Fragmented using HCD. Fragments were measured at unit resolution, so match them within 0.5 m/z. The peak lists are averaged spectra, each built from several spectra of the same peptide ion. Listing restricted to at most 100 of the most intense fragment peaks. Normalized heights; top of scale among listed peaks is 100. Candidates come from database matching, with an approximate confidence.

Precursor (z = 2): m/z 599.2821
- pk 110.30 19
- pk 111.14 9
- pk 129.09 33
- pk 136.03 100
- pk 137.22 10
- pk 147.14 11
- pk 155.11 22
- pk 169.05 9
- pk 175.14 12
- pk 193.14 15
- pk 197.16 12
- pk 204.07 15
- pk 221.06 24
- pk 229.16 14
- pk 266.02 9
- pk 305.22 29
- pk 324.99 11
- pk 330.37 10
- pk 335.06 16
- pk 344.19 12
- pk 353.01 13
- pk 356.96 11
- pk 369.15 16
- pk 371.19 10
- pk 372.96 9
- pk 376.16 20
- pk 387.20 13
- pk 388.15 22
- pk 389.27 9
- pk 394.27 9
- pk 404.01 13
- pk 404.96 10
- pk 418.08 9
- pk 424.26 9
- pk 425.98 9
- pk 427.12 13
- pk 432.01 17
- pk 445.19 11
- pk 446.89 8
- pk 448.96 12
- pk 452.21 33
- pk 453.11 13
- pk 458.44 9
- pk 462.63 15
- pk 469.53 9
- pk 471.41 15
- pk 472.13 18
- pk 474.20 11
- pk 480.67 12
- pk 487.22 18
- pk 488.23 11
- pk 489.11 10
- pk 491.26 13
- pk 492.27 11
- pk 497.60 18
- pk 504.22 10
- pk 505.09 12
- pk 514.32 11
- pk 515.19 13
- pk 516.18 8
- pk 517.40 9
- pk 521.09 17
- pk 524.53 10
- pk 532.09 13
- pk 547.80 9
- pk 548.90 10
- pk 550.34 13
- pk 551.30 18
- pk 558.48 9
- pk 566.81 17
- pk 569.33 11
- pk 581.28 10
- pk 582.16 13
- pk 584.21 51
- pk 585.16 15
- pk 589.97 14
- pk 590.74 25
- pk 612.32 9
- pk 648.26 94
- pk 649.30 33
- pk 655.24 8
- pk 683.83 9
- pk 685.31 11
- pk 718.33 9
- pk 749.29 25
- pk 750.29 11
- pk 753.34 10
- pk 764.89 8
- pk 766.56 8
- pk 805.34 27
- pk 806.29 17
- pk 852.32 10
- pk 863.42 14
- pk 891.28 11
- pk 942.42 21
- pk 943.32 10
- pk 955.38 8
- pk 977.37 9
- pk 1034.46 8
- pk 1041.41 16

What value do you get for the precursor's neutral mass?
The neutral mass is 1196.550 Da, from (m/z − 1.00728) × 2.

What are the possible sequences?
YGNNTPVM[Oxidation]TGK
Probability correct: 99%

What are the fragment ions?
147.14 -> y1 | 204.07 -> y2 | 305.22 -> y3 | 452.21 -> y4 | 551.30 -> y5 | 648.26 -> y6 | 749.29 -> y7 | 863.42 -> y8 | 1034.46 -> y10 | 221.06 -> b2 | 335.06 -> b3 | 129.09 -> y1-H2O | 193.14 -> a2 | 977.37 -> y9 or b9-NH3 | 453.11 -> y4 M+1 | 649.30 -> y6 M+1 | 750.29 -> y7 M+1

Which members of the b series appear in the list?
b2 and b3.

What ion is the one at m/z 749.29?
The ion at m/z 749.29 is y7, corresponding to the last 7 residues (TPVMTGK), charge 1+.